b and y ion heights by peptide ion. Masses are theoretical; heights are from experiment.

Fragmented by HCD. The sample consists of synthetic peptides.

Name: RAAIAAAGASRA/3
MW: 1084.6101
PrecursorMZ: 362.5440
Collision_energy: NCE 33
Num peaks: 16
228.146 2 b2
242.156 1 b5^2
246.156 2 y2
266.646 1 y6^2
299.183 15 b3
333.188 21 y3
404.225 17 y4
412.267 39 b4
461.247 100 y5
483.304 70 b5
532.284 39 y6
554.341 46 b6
603.321 11 y7
625.378 2 b7
674.358 2 y8
682.399 2 b8

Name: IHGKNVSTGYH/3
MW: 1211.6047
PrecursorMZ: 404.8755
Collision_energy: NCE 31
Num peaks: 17
156.077 22 y1
218.637 2 b4^2
251.150 98 b2
308.172 14 b3
319.140 4 y2
325.193 4 b6^2
376.162 8 y3
436.267 12 b4
453.227 8 y8^2
477.209 8 y4
481.738 41 y9^2
550.268 100 y10^2
564.241 10 y5
663.310 4 y6
777.353 45 y7
905.448 4 y8
962.469 18 y9

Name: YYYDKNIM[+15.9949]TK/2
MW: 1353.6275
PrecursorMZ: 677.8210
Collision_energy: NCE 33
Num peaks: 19
147.113 26 y1
248.160 45 y2
327.134 100 b2
375.713 15 y6^2
395.196 53 y3
433.226 17 y7^2
490.197 5 b3
508.280 25 y4
514.758 72 y8^2
596.289 57 y9^2
622.323 44 y5
733.319 4 b5
750.418 41 y6
847.362 11 b6
865.445 57 y7
960.446 7 b7
1028.508 77 y8
1107.482 2 b8
1191.571 9 y9

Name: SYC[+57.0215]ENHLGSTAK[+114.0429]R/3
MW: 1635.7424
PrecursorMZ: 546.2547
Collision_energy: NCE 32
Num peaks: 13
175.119 11 y1
251.103 11 b2
417.257 5 y2
488.294 8 y3
492.273 14 y8^2
549.294 9 y9^2
613.815 17 y10^2
676.374 13 y5
693.831 100 y11^2
733.395 87 y6
775.362 7 y12^2
846.479 36 y7
983.538 10 y8

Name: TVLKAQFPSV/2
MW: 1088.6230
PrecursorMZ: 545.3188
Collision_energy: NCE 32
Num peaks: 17
118.086 10 y1
201.123 62 b2
205.118 15 y2
302.171 100 y3
314.207 7 b3
321.203 2 b6^2
394.737 3 b7^2
442.302 4 b4
449.239 21 y4
513.340 11 b5
577.298 2 y5
641.398 27 b6
648.335 2 y6
776.430 15 y7
788.466 54 b7
889.514 46 y8
972.551 4 b9